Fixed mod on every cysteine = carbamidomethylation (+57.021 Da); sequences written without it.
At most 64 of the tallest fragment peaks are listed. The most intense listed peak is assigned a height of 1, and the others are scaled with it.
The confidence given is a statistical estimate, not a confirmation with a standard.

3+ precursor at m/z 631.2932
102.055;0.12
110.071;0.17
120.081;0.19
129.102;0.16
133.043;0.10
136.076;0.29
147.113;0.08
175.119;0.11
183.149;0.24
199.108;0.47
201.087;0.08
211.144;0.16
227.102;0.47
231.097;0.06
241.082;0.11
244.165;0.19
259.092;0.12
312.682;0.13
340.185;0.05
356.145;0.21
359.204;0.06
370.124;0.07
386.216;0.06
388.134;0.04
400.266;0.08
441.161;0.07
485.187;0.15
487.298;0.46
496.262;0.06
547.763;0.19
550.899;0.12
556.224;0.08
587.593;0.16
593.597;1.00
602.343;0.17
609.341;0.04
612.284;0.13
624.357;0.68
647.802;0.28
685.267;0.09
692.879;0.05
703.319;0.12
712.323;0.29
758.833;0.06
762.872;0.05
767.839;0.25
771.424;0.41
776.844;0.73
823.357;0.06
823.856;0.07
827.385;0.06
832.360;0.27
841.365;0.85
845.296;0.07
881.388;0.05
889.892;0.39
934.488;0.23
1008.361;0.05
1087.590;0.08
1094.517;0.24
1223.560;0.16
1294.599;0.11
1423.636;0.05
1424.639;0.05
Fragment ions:
immonium E	102.055
immonium H	110.071
immonium F	120.081
y1-H2O	129.102
immonium C(cam)	133.043
immonium Y	136.076
y1	147.113
a2	183.149
internal PE-CO	199.108
internal EA	201.087
b2	211.144
internal PE	227.102
internal EE-CO	231.097
internal EE-H2O	241.082
y2	244.165
internal EE	259.092
y5++	312.682
b3	340.185
internal PEE	356.145
internal EEE-H2O	370.124
y6++	386.216
internal EEE	388.134
y3	400.266
internal PEEE	485.187
y4	487.298
y8++	547.763
internal PEEEA	556.224
y14+++	593.597
y9++	612.284
y5	624.357
y10++	647.802
internal PEEEAE	685.267
y11-H2O++	703.319
y11++	712.323
y12-H2O++	767.839
y6	771.424
y12++	776.844
y13-H2O++	832.360
y13++	841.365
y14++	889.892
y7	934.488
y8	1094.517
y9	1223.560
y10	1294.599
y11	1423.636
y11 isotope	1424.639
Suggested sequence: LPEEEAECYFHSRPK
Reliability: 99%
Molecular formula: C83H122N22O27S | Bond coverage: 14 of 14 | Protein match: Pyridoxine-5'-phosphate oxidase (PNPO, Q9NVS9) | Position in protein: 149-163 | Protein's organism: Homo sapiens | Precursor neutral mass: 1890.858 Da | Order not fixed by the main ion series: none

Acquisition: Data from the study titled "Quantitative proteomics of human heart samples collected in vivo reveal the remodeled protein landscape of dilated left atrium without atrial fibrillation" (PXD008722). The biological source of the sample is Homo sapiens. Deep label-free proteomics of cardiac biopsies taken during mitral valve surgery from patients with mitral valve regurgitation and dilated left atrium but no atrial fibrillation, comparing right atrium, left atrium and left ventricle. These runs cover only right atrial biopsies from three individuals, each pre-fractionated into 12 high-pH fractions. Conditions of this sample: material: right atrium biopsy; clinical group: mitral valve regurgitation; fraction: 11. The proteins underwent trypsin digestion. These are HCD spectra acquired on Q Exactive.